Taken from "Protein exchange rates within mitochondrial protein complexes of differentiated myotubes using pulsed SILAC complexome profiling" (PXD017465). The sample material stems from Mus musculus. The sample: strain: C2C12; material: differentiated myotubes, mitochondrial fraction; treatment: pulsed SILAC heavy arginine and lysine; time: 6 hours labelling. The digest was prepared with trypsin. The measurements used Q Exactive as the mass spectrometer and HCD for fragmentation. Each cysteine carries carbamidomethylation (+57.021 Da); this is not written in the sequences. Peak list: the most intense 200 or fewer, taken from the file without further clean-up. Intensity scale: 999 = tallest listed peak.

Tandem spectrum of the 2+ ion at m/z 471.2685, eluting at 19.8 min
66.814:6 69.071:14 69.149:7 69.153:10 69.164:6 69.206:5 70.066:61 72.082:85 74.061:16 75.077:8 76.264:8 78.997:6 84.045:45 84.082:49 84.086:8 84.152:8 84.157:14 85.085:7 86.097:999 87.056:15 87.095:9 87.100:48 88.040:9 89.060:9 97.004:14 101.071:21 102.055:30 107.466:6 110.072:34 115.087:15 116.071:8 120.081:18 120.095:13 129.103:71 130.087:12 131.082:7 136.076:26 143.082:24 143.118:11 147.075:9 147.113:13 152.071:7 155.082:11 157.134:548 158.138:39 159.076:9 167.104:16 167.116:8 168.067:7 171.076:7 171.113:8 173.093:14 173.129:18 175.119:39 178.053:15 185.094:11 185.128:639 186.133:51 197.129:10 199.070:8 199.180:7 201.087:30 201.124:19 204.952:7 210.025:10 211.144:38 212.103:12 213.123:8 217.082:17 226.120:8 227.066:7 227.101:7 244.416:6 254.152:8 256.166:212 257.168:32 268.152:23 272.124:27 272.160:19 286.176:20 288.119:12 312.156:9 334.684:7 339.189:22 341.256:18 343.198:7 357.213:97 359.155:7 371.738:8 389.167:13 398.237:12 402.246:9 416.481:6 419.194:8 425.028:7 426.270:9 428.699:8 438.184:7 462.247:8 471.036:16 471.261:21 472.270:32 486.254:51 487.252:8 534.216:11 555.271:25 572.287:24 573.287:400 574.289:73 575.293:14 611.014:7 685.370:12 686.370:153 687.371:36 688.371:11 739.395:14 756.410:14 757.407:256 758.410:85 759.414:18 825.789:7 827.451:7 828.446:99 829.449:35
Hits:
1) LAAISEATR(+10.01) 99%
Formula: C33[13C]6H70N8[15N]4O14
Calculated monoisotopic mass: 940.5217 Da
Intensity explained: 78%
Measured neutral mass: 940.522 Da
Order taken from the database: none
Interpreted peaks:
ion	m/z
y2	286.176
y3	357.213
y4	486.254
y5	573.287
y6	686.370
y8	828.446
b2	185.128
b3	256.166
b8	757.407
y5-18	555.271
y6-18^2	334.684
b2-18	167.116
b8-18	739.395
a2	157.134
int. AA-28	115.087
int. AA	143.082
int. AT-18	155.082
int. AT	173.093
int. IS-28	173.129
int. SE-18	199.070
int. EA	201.087
int. IS	201.124
int. SE	217.082
int. AIS-18	254.152
int. AIS	272.160
int. SEA	288.119
int. AAIS	343.198
int. SEAT	389.167
immonium T	74.061
immonium E-18	84.045
immonium L/I	86.097
immonium E	102.055
immonium L/I M+1	87.100
a2 M+1	158.138
b2 M+1	186.133
b3 M+1	257.168
y5 M+1	574.289
y5 M+2	575.293
y6 M+1	687.371
y6 M+2	688.371
b8 M+1	758.410
b8 M+2	759.414
y8 M+1	829.449